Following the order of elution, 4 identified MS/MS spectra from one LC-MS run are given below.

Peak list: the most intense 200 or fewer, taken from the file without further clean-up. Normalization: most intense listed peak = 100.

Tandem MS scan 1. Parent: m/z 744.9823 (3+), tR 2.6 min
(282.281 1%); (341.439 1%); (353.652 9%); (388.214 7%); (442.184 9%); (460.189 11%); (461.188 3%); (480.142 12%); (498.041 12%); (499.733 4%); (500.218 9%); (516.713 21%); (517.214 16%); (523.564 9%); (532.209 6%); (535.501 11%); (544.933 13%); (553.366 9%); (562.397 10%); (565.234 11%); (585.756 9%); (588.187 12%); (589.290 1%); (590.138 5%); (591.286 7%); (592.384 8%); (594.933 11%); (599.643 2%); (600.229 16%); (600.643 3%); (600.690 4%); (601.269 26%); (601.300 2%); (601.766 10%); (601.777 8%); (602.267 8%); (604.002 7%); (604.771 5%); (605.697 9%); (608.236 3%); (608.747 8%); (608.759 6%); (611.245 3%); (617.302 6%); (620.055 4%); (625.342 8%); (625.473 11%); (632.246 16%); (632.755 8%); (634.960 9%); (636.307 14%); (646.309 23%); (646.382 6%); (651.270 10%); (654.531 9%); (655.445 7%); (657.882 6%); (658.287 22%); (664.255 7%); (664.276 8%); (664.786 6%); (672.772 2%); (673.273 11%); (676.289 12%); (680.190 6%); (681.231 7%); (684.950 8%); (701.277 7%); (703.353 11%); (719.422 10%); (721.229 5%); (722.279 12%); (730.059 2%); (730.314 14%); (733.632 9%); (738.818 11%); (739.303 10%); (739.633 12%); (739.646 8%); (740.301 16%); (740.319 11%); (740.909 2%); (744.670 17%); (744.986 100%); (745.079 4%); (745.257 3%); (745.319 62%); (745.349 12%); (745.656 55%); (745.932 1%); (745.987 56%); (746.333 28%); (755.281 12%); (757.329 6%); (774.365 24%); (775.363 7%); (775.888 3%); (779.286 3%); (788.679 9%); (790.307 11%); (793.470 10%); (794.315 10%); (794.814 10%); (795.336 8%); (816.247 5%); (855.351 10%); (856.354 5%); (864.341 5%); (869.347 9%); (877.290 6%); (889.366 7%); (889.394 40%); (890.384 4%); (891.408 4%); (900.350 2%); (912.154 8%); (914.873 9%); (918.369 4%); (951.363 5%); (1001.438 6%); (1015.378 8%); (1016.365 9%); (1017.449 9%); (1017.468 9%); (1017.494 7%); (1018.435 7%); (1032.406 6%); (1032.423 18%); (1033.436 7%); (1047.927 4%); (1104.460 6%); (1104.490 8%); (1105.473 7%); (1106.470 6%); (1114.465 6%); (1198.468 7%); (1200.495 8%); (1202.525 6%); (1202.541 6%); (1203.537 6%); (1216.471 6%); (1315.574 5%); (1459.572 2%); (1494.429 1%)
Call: GGQDHHGTQNPSQDQGNSPSGK
How sure: probable, 90%
Close rivals: -
Calculated monoisotopic mass: 2231.9540 Da; Precursor mass error: -12.9 ppm; Explained intensity: 47%; Backbone bonds with an ion: 11 of 21; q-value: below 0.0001; Residues the ladder does not order: G1-H6, G7-T8, N17-S18, P19-K22
Annotated peaks: y4 (388.214) | y6 (589.290) | y7 (646.309) | y8 (774.365) | y9 (889.394) | y10 (1017.468) | y11 (1104.490) | y12(2+) (601.269) | y13 (1315.574) | y13(2+) (658.287) | b6 (632.246) | b8 (790.307) | b9 (918.369) | b10 (1032.423) | b10(2+) (516.713) | b11(2+) (565.234) | b12(2+) (608.759) | b13(2+) (672.772) | b14 (1459.572) | b14(2+) (730.314) | b15(2+) (794.315) | y8-NH3 (757.329) | y10-H2O(2+) (500.218) | b9-H2O (900.350) | b10-NH3 (1015.378) | b12-H2O (1198.468) | b12-NH3(2+) (600.229) | b13-NH3(2+) (664.276) | b18-NH3(2+) (914.873) | a9 (890.384) | parent-NH3(3+) (739.303) | parent(3+) (744.986) | b10(2+) 13C (517.214) | y12(2+) 13C (601.766) | y12(2+) 13C2 (602.267) | parent-NH3(3+) 13C (739.633) | parent(3+) 13C (745.319) | parent(3+) 13C2 (745.656) | parent(3+) 13C3 (745.987) | y8 13C (775.363) | b15(2+) 13C (794.814)

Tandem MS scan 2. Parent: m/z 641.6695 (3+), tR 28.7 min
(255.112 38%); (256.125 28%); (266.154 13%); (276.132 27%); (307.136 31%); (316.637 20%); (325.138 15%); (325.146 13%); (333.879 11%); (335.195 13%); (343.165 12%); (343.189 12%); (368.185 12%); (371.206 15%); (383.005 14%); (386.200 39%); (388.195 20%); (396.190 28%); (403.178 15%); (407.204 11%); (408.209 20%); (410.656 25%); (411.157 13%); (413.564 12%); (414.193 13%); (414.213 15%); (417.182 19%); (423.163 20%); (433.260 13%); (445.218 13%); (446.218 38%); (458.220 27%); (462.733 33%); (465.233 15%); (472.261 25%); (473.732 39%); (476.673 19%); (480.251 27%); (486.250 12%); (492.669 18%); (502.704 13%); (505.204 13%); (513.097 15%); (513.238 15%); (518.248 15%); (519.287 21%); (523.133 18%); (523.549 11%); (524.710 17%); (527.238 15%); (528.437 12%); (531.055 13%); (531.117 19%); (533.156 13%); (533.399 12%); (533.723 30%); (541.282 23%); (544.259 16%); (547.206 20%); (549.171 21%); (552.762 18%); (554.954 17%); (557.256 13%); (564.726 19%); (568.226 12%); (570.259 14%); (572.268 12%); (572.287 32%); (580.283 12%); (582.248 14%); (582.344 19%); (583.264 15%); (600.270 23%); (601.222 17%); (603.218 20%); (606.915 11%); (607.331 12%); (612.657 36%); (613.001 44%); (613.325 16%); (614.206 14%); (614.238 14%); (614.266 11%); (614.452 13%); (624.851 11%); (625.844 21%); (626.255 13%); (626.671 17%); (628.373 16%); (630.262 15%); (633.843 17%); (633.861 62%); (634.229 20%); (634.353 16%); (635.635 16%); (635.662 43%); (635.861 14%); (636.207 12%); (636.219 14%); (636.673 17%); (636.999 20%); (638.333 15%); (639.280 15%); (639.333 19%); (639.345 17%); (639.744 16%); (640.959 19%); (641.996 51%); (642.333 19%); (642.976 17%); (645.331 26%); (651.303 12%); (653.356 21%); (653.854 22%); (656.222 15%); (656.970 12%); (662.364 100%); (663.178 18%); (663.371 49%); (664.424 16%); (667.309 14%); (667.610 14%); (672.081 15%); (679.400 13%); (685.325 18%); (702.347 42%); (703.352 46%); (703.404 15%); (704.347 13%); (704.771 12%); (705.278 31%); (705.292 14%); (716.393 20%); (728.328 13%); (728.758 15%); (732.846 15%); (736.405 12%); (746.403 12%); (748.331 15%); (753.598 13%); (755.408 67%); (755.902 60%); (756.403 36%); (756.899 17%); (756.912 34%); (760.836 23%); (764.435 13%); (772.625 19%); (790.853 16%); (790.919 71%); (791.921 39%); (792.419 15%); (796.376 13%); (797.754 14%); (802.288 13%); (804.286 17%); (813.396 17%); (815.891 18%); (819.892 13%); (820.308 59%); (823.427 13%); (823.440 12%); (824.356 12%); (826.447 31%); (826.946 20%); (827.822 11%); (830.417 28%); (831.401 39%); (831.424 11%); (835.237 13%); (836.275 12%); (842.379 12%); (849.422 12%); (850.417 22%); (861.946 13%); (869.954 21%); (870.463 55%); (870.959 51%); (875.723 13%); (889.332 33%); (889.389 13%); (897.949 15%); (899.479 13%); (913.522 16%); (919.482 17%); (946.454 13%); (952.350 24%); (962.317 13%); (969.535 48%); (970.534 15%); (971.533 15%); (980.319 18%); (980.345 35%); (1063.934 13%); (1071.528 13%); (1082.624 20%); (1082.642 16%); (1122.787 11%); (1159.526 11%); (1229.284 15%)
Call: SPSAAWGPSLGPVRPQTSK
How sure: confident, 99%
Close rivals: -
Calculated monoisotopic mass: 1922.0010 Da; Precursor mass error: -7.4 ppm; Explained intensity: 21%; Backbone bonds with an ion: 10 of 18; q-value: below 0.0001; Residues the ladder does not order: P8-S9, G11-V13, R14-K19
Annotated peaks: y6 (716.393) | y9 (969.535) | y10 (1082.624) | y12(2+) (633.861) | y13(2+) (662.364) | y14(2+) (755.408) | y15(2+) (790.919) | y16(2+) (826.447) | y17(2+) (869.954) | y18(3+) (612.657) | b5 (414.193) | b6 (600.270) | y4-NH3 (446.218) | y12-H2O(2+) (624.851) | y13-H2O(2+) (653.356) | y13-NH3(2+) (653.854) | y14-H2O(2+) (746.403) | b4-H2O (325.146) | b5-H2O (396.190) | b7-H2O (639.280) | a5 (386.200) | parent-H2O(3+) (635.662) | internal-PSA (256.125) | internal-PSAAW (513.238) | internal-PSAAWG (570.259) | y16(2+) 13C (826.946) | y9 13C (970.534) | y9 13C2 (971.533)

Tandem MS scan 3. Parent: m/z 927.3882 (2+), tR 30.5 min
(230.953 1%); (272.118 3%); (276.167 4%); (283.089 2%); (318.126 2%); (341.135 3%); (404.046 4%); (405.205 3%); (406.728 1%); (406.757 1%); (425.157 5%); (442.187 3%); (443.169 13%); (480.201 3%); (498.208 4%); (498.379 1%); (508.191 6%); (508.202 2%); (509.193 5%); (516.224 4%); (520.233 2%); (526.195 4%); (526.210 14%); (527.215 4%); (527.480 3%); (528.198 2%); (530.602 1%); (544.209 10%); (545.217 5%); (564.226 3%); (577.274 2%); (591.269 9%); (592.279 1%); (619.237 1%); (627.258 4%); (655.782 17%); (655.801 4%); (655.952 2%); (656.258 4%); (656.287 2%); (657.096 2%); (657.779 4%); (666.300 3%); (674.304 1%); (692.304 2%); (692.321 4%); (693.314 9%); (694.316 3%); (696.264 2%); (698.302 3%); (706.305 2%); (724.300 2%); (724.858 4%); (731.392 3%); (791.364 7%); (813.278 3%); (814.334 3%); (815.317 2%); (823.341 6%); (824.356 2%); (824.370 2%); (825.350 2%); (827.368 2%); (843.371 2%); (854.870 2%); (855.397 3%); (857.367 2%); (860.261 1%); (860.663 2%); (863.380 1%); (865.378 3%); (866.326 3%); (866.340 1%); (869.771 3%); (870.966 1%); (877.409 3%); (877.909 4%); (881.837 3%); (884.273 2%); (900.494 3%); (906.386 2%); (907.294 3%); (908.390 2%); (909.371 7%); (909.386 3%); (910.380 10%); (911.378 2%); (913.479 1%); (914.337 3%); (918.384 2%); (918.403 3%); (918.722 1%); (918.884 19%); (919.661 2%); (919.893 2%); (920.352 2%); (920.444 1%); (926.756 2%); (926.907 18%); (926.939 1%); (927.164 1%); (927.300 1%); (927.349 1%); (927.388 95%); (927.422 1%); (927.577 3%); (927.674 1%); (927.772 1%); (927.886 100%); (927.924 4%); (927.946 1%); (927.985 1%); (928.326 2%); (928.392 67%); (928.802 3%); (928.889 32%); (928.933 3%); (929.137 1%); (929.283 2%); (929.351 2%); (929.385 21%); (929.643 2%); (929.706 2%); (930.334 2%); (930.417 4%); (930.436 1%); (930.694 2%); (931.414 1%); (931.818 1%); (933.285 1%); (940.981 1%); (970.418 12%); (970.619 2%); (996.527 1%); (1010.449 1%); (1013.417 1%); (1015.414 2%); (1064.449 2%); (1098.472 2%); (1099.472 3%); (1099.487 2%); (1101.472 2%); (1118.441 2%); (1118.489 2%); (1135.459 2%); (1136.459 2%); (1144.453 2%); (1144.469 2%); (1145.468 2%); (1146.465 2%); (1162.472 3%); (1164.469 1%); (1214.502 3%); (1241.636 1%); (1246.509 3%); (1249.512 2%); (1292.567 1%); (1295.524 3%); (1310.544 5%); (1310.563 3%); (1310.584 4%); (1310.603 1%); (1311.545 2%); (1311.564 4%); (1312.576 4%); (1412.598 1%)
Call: EPSETPDQFMTADETR
How sure: confident, 99%
Close rivals: -
Calculated monoisotopic mass: 1852.7785 Da; Precursor mass error: -9.0 ppm; Explained intensity: 31%; Backbone bonds with an ion: 11 of 15; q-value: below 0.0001; Residues the ladder does not order: E1-P2, S3-E4, P6-D7, T15-R16
Annotated peaks: y2 (276.167) | y3 (405.205) | y4 (520.233) | y5 (591.269) | y6 (692.321) | y7 (823.341) | y8 (970.418) | y9 (1098.472) | y11 (1310.563) | y11(2+) (655.782) | y12(2+) (706.305) | y14(2+) (814.334) | b4 (443.169) | b10 (1162.472) | y6-H2O (674.304) | y11-H2O (1292.567) | b4-H2O (425.157) | b5-H2O (526.210) | b8-H2O (866.340) | b9-H2O (1013.417) | b10-H2O (1144.469) | b11-NH3 (1246.509) | parent-H2O(2+) (918.384) | parent-NH3(2+) (918.884) | parent(2+) (927.388) | internal-SET (318.126) | internal-TPDQ (442.187) | internal-PSETPD (627.258) | b5-H2O 13C (527.215) | b10-H2O 13C (1145.468) | b10-H2O 13C2 (1146.465)

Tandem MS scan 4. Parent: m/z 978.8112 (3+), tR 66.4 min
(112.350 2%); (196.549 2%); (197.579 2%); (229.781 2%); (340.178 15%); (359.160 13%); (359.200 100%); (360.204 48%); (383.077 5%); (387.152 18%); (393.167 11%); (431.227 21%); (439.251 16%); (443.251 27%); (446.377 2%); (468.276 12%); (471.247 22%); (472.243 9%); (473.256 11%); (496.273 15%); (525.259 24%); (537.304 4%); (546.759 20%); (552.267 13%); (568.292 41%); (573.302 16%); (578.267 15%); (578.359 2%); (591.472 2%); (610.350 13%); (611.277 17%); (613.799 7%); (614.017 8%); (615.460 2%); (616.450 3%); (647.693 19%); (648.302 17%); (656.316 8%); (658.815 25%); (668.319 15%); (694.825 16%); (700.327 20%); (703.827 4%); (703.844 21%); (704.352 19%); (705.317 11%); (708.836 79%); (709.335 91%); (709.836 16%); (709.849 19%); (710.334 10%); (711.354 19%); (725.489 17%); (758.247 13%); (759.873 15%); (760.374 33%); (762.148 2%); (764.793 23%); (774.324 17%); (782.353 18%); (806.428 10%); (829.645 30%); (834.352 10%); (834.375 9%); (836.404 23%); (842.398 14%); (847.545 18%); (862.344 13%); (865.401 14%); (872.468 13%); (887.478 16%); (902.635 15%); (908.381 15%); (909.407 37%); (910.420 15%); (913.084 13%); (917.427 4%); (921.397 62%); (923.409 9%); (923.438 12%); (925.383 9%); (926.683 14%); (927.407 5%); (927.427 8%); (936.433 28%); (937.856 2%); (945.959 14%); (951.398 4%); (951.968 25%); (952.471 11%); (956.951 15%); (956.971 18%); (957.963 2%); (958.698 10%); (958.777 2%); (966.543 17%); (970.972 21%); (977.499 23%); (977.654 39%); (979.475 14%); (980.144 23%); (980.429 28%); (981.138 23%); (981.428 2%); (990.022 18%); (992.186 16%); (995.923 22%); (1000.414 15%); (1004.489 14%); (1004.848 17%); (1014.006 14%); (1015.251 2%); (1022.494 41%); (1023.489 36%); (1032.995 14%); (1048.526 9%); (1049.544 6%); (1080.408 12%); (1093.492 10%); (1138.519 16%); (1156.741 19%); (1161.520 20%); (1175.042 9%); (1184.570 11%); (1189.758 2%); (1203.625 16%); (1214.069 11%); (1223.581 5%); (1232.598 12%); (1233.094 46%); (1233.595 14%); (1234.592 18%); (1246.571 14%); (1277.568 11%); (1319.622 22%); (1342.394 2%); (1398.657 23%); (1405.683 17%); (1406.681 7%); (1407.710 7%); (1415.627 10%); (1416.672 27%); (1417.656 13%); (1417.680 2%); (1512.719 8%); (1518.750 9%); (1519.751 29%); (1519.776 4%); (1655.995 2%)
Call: LEDLPPEDLPSQALPVEGLSEQSMPSR
How sure: probable, 90%
Close rivals: -
Calculated monoisotopic mass: 2933.4328 Da; Precursor mass error: -7.2 ppm; Explained intensity: 34%; Backbone bonds with an ion: 11 of 26; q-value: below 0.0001; Residues the ladder does not order: L1-L4, P6-D8, P10-A13, V16-L19, Q22-M24, P25-R27
Annotated peaks: y3 (359.200) | y6 (705.317) | y7 (834.375) | y8 (921.397) | y12 (1319.622) | y13 (1416.672) | y13(2+) (708.836) | y18(2+) (956.971) | y23(2+) (1232.598) | b4 (471.247) | b5 (568.292) | b8 (909.407) | b9 (1022.494) | b13 (1405.683) | b14 (1518.750) | y13-H2O (1398.657) | y13-NH3(2+) (700.327) | y14-NH3 (1512.719) | y23-H2O(2+) (1223.581) | b9-H2O (1004.489) | internal-LPVE (439.251) | internal-PVEGL (496.273) | internal-PPEDL (552.267) | y3 13C (360.204) | y13(2+) 13C (709.335) | y13(2+) 13C2 (709.836) | y13(2+) 13C3 (710.334) | b9 13C (1023.489) | b13 13C (1406.681) | y13 13C (1417.680)

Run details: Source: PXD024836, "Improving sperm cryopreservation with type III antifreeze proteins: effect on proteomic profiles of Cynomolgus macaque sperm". Sample details: organism: Macaca fascicularis; material: sperm. The protease here was trypsin. Data acquired on timsTOF Pro.